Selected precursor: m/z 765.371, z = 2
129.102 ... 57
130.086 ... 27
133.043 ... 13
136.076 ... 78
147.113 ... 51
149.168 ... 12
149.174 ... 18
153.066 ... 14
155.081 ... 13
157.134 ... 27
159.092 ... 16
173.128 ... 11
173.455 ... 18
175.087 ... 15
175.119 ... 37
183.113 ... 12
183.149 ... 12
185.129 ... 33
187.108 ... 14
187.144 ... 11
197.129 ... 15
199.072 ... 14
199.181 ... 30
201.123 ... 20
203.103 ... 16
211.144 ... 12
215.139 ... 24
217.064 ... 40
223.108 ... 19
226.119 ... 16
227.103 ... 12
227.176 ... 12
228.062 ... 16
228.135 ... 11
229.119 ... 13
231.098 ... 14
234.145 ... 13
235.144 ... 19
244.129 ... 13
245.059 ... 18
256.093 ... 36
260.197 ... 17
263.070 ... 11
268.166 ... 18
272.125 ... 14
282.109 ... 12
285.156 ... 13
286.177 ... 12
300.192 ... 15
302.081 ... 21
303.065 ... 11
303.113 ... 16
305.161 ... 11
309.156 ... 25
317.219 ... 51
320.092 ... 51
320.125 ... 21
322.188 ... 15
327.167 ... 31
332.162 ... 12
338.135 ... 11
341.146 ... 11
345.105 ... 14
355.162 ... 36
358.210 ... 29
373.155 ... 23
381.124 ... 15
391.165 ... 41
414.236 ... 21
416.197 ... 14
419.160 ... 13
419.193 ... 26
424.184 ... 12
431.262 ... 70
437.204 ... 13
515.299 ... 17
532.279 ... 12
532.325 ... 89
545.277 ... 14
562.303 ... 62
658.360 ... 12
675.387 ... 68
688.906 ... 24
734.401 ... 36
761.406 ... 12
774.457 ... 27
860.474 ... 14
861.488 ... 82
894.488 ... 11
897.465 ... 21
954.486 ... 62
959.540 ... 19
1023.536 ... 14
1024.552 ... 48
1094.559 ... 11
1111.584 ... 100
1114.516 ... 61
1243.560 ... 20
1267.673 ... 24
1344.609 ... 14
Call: M[Oxidation]N[Deamidated]GVSYSVLMNGLK, very strong
Modified residues: oxidation on M1 and deamidation on N2 | Cleavages seen: 12 of 13 | Organism: Fusobacterium nucleatum | Measured neutral mass: 1528.727 Da | Residues the ladder does not order: M1-N2
What each peak is: 129.102 [y(1)-H2O] | 130.086 [y(1)-NH3] | 136.076 [imm. Y] | 147.113 [y(1)] | 199.072 [b(2)-CH4SO] | 226.119 [int(GVS-H2O)] | 244.129 [int(GVS)] | 245.059 [b(2)-H2O] | 256.093 [b(3)-CH4SO] | 260.197 [y(2)] | 263.070 [b(2)] | 272.125 [int(N[Deamidated]GV)] | 285.156 [int(NGL)] | 300.192 [y(3)-NH3] | 302.081 [b(3)-H2O] | 303.065 [b(3)-NH3] | 303.113 [int(MNG)] | 317.219 [y(3)] | 320.092 [b(3)] | 320.125 [int(SYS-H2O)] | 338.135 [int(SYS)] | 355.162 [b(4)-CH4SO] | 391.165 [a(4)] | 414.236 [y(4)-NH3] | 416.197 [int(LMNG)] | 419.160 [b(4)] | 431.262 [y(4)] | 437.204 [int(VSYS)] | 545.277 [y(5)-NH3] | 562.303 [y(5)] | 658.360 [y(6)-NH3] | 675.387 [y(6)] | 774.457 [y(7)] | 861.488 [y(8)] | 1024.552 [y(9)] | 1094.559 [y(10)-NH3] | 1111.584 [y(10)] | 1267.673 [y(12)]

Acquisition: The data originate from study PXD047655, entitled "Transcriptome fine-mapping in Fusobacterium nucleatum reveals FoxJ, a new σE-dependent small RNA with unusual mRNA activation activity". Sample: Fusobacterium nucleatum subsp. nucleatum ATCC 23726. The sample: strain: ATCC 23726; material: cells; genome: NZ_CP028109.1. The proteins had been digested by trypsin. Run on Orbitrap Fusion, fragmented with HCD.